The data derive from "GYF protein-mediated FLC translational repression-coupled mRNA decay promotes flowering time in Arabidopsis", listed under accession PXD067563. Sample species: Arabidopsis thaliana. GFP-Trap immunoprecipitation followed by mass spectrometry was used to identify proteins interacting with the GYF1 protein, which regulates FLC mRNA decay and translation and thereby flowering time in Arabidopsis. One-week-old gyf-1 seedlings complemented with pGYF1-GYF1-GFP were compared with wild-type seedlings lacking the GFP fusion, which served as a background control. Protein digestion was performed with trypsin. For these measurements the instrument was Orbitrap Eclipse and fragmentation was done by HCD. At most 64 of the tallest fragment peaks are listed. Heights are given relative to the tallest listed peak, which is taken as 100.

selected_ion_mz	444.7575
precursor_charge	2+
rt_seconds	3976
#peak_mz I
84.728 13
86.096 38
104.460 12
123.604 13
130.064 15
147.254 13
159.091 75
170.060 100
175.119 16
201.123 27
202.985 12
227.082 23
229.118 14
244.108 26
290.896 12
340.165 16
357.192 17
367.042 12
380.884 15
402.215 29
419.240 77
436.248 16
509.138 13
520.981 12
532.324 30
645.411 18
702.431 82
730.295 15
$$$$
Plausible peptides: {"WGLIPFR": "near certain"}
PTMs: none | Formula: C45H65N11O8 | Monoisotopic mass: 887.5018 Da | Mass error: -1.5 ppm | Precursor neutral mass: 887.500 Da | Specificity: one end was not made by the enzyme
Ion assignments:
immonium L/I	86.096
immonium W	159.091
y1+	175.119
b2+	244.108
b3+	357.192
y3-NH3+	402.215
y3+	419.240
parent-NH3++	436.248
y4+	532.324
y5+	645.411
y6+	702.431